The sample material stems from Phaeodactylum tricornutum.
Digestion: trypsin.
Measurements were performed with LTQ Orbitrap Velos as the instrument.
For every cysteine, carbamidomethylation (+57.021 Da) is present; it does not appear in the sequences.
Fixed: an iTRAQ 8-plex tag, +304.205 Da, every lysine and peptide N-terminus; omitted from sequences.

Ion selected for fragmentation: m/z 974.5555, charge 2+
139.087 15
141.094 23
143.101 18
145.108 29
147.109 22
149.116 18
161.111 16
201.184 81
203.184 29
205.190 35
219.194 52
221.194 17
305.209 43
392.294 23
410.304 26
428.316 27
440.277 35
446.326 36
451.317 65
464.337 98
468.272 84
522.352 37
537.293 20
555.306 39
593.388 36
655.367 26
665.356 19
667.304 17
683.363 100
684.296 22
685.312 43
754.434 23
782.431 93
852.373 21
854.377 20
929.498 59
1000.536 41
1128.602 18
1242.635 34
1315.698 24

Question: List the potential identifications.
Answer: YSQVFAQNIAAK [99%]

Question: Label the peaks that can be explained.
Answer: 451.317: y1 +K, 522.352: y2 +A, 593.388: y3 +A, 468.272: b1 +Y, 555.306: b2 +S, 683.363: b3 +Q, 782.431: b4 +V, 929.498: b5 +F, 1000.536: b6 +A, 1128.602: b7 +Q, 1242.635: b8 +N, 537.293: b2-H2O, 665.356: b3-H2O, 440.277: a1, 655.367: a3, 754.434: a4, 305.209: whole tag

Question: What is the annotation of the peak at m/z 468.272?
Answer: m/z 468.272 is identified as b1, representing the first residue (Y), charge 1+.

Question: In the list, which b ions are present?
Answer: b1, b2, b3, b4, b5, b6, b7 and b8.